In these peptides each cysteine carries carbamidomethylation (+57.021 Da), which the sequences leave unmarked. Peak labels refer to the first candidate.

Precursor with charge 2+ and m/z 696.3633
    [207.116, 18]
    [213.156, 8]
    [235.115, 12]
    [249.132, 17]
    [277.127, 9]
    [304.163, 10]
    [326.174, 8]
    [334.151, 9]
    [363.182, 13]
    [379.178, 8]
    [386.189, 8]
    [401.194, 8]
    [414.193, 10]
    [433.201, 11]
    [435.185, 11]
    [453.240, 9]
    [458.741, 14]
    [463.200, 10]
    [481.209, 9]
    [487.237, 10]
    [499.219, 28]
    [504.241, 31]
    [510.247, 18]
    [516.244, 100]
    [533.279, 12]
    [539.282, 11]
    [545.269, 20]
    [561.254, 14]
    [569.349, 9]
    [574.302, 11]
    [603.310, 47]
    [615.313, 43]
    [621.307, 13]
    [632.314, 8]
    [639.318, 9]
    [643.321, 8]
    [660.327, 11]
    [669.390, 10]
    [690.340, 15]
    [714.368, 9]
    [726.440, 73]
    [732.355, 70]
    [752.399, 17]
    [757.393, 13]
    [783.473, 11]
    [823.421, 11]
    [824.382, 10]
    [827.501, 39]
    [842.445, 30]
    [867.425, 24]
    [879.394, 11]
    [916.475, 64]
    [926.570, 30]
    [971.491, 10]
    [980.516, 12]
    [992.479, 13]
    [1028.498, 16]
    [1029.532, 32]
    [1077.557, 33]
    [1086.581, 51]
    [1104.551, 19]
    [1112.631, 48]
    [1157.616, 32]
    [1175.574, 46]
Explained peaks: 304.163 [y2]; 433.201 [y3]; 504.241 [y4]; 603.310 [y5]; 732.355 [y6]; 916.475 [y7]; 458.741 [y7²⁺]; 1086.581 [y9]; 1157.616 [y10]; 207.116 [a2]
First choice: SFAGLK[+56.0262]EVAEER
Probability: 0.90
Other candidates: nothing close
Mods: propionylation on K6
Calculated mass: 1390.7092 Da
Precursor mass error: +2.0 ppm
Share of listed intensity explained: 26%
Order not fixed by the main ion series: S1-F2, G4-L5, E11-R12

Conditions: The proteins underwent trypsin digestion.